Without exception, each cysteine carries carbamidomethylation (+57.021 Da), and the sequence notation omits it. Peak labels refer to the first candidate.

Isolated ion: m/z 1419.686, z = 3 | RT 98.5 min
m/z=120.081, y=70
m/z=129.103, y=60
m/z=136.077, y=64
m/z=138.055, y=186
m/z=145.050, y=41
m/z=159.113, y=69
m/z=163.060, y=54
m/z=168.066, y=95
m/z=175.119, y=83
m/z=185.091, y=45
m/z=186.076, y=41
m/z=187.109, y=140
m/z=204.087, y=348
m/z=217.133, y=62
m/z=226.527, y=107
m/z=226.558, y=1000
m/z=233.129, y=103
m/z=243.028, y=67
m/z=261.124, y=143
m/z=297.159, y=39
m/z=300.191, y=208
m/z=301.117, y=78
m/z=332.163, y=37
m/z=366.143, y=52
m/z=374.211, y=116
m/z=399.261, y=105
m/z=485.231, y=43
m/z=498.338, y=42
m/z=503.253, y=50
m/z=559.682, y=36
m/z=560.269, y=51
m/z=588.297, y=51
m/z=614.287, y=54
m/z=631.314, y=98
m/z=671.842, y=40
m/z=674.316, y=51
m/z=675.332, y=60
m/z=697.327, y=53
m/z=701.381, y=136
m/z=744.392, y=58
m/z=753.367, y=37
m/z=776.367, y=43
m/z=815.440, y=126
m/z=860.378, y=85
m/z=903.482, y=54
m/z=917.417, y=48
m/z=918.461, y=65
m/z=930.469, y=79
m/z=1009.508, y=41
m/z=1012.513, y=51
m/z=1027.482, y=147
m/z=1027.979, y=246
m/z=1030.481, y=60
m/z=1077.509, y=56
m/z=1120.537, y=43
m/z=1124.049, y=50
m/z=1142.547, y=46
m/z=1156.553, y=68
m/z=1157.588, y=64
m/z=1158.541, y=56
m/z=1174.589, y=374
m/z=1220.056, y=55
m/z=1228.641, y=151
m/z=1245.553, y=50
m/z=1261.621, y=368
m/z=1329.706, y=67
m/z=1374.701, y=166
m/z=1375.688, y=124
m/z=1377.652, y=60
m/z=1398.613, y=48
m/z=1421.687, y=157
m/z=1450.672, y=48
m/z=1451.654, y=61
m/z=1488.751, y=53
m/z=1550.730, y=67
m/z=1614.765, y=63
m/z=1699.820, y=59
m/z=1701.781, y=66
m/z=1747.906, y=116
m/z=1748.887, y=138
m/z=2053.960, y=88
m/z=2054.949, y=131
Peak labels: 675.332: y6; 776.367: y7 +T; 2053.960: y18; 1027.482: y18 2+; 1220.056: y22 2+; 485.231: b5; 697.327: b7 +PD; 860.378: b8 +Y; 917.417: b9 +G; 1030.481: b10 +I; 1158.541: b11 +Q; 1245.553: b12 +S; 129.103: y1-H2O; 1421.687: y13-CH4SO; 1142.547: b22-NH3 2+; 1377.652: b26-H2O 2+; 120.081: imm F; 136.077: imm Y; 1027.979: y18 2+ iso1; 2054.949: y18 iso1
Best candidate: LAGENPDYGIQSLFEAIEAGKPPSWTAYVQTM(ox)TAEQAEK, 90%
Mods: oxidation on M32; Explained intensity: 20%; Backbone bonds with an ion: 11 of 38; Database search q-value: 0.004; Source protein: Catalase (FOMPIDRAFT_1147363, S8E811); Protein positions: 241-279; Order not shown by the fragments: L1-N5, P6-D7, L13-I17, E18-K21, P22-M32, A34-K39

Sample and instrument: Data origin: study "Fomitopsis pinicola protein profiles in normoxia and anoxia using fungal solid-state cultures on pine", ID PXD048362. Sample organism: Fomitopsis pinicola. Proteins were proteolysed with trypsin. Data were collected on Orbitrap Exploris 480.